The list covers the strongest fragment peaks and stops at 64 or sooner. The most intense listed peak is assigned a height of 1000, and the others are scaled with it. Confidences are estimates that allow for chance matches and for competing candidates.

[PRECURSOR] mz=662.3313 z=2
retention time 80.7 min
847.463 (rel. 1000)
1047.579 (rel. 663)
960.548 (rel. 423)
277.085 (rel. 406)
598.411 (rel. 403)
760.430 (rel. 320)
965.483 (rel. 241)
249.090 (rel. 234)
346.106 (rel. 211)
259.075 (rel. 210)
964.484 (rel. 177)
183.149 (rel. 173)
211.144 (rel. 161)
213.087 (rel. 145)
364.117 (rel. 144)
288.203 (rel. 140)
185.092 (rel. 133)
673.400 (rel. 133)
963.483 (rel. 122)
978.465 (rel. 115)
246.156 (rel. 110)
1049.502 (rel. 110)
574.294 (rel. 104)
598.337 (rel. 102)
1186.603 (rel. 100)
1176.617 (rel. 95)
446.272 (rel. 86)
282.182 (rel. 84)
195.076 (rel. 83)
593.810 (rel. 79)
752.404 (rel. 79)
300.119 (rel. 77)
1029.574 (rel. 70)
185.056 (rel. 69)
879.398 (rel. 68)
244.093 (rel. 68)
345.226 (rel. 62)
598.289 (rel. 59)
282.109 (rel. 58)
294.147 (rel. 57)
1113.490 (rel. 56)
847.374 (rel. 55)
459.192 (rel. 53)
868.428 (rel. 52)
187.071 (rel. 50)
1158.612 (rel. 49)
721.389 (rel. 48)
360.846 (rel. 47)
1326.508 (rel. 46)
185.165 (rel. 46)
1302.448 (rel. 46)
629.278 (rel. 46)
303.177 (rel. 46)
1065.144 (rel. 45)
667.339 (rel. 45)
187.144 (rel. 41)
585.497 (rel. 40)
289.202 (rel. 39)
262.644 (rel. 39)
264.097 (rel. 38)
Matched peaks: 345.226 is y3 +AVR; 446.272 is y4 +T; 673.400 is y6 +NL; 760.430 is y7 +S; 847.463 is y8 +S; 960.548 is y9 +I; 1047.579 is y10 +S; 1176.617 is y11 +E; 277.085 is b2 +M(+15.99)E; 364.117 is b3 +S; 1029.574 is y10-18; 1158.612 is y11-18; 213.087 is b2-64; 259.075 is b2-18; 300.119 is b3-64; 346.106 is b3-18; 459.192 is b4-18; 249.090 is a2
Ranking:
  M(+15.99)ESISSNLTAVR: 99%
Modifications: oxidation on M1; Molecular formula: C53H94N16O21S; Cleavages seen: 8 of 11; Species: Chlorobaculum tepidum; Precursor neutral mass: 1322.648 Da; Order not shown by the fragments: N7-L8, A10-R12

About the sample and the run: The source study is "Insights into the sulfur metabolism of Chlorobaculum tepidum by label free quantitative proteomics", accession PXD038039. Sample from Chlorobaculum tepidum TLS. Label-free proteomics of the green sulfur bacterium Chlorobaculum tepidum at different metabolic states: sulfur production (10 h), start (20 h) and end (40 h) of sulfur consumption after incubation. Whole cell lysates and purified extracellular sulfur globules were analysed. The protein sample was treated with trypsin for digestion. Precursor fragmentation: HCD.